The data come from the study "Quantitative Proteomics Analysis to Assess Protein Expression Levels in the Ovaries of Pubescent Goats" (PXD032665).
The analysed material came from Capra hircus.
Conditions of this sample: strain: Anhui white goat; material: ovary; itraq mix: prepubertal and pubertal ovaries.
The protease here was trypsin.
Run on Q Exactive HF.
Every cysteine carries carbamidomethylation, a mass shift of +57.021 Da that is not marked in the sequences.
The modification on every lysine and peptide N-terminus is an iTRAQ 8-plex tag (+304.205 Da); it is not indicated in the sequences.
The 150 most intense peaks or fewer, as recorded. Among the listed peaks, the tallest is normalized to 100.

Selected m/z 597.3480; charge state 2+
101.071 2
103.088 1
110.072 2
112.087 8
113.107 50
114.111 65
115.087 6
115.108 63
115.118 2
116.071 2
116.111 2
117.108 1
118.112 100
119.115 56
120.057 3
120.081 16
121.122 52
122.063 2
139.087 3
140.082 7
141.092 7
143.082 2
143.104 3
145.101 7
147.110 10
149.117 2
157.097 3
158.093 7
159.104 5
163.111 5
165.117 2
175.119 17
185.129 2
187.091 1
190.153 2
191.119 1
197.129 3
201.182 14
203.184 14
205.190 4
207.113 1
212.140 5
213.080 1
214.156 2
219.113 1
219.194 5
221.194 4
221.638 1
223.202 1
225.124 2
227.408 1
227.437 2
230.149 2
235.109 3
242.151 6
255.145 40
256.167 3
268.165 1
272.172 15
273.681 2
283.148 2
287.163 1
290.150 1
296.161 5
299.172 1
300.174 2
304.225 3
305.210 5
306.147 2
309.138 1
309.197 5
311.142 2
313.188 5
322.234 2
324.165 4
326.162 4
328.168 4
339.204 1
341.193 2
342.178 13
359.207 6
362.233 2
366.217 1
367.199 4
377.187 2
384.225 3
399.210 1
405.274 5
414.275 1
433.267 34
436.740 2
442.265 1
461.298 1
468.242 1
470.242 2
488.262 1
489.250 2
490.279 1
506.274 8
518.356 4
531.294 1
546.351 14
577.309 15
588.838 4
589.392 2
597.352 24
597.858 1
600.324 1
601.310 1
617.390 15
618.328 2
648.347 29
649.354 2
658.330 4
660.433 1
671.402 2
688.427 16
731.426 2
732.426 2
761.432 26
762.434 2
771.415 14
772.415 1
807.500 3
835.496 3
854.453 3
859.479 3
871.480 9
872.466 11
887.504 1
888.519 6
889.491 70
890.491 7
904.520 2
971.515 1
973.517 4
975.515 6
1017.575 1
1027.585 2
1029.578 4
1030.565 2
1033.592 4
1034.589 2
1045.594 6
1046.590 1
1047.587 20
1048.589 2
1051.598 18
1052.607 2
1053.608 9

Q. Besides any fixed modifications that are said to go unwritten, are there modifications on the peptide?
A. No, nothing to report.

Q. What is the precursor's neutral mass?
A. It is 1192.681 Da, since (m/z − 1.00728) × 2 gives that value.

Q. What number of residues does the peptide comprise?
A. 8 residues in total.

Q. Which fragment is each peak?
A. 101.071 [imm(Q)], 112.087 [imm(R-NH3)], 113.107 [reporter ion], 114.111 [reporter ion], 115.087 [internal-AA-CO], 115.108 [reporter ion], 115.118 [reporter ion], 116.111 [reporter ion], 117.108 [reporter ion], 118.112 [reporter ion], 119.115 [reporter ion], 121.122 [reporter ion], 143.082 [internal-AA], 158.093 [y1-NH3], 175.119 [y1], 185.129 [internal-LA], 191.119 [internal-AF-CO], 207.113 [internal-FS-CO], 219.113 [internal-AF], 235.109 [internal-FS], 255.145 [y2-NH3], 256.167 [internal-LAA], 272.172 [y2], 290.150 [internal-AAF], 305.210 [tag ion], 306.147 [internal-AFS], 341.193 [y3-H2O], 342.178 [y3-NH3], 359.207 [y3], 405.274 [a1], 433.267 [b1], 488.262 [y4-H2O], 489.250 [y4-NH3], 506.274 [y4], 518.356 [a2], 546.351 [b2], 577.309 [y5], 588.838 [p-NH3²⁺], 589.392 [a3], 597.352 [p²⁺], 597.858 [p²⁺ iso1], 617.390 [b3], 648.347 [y6], 649.354 [y6 iso1], 660.433 [a4], 671.402 [b4-NH3], 688.427 [b4], 761.432 [y7], 762.434 [y7 iso1], 807.500 [a5], 835.496 [b5], 904.520 [b6-H2O]

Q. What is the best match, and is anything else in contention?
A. QLAAFSPR
Conf.: 99%

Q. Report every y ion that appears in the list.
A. y1, y2, y3, y4, y5, y6 and y7.

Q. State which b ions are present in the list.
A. b1, b2, b3, b4 and b5.

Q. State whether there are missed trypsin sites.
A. None present.

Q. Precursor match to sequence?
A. Theoretical m/z 597.3508; mass error -4.7 ppm.